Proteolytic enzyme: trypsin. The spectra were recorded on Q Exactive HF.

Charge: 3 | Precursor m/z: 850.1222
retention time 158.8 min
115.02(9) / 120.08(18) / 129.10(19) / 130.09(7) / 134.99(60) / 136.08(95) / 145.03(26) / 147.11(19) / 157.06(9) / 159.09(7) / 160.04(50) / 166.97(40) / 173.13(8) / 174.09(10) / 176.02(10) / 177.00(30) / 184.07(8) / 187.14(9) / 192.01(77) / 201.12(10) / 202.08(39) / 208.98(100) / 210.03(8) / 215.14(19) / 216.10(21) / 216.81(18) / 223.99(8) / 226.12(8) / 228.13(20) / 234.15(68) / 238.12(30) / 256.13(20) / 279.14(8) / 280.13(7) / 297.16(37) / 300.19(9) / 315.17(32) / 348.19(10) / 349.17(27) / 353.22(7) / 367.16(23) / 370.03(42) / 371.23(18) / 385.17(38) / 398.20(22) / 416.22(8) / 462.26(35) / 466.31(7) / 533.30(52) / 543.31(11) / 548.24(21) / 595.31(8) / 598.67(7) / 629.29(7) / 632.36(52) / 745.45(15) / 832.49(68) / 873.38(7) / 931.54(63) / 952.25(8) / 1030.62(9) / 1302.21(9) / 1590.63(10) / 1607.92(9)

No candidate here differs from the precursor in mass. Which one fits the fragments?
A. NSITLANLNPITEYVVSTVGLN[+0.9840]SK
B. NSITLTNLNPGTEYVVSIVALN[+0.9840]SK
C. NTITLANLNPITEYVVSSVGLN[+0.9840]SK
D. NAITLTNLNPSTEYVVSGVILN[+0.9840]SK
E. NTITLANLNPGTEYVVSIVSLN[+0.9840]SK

Result: B, NSITLTNLNPGTEYVVSIVALN[+0.9840]SK.

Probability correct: 0.99
Interpreted peaks: y(1) 147.11 | y(2) 234.15 | y(3) 349.17 | y(4) 462.26 | y(5) 533.30 | y(6) 632.36 | y(7) 745.45 | y(8) 832.49 | y(9) 931.54 | y(10) 1030.62 | b(2) 202.08 | b(3) 315.17 | b(4) 416.22 | y(1)-H2O 129.10 | y(1)-NH3 130.09 | b(2)-H2O 184.07 | b(3)-H2O 297.16 | b(4)-H2O 398.20 | a(2) 174.09 | internal-SI-CO 173.13 | internal-IT-CO 187.14 | internal-SI 201.12 | internal-IT 215.14 | internal-TN 216.10 | internal-NL 228.13 | internal-PGT-H2O 238.12 | internal-PGT 256.13 | internal-VSI 300.19 | internal-SIVA 371.23 | internal-PGTE 385.17 | internal-PGTEY 548.24 | immonium Y 136.08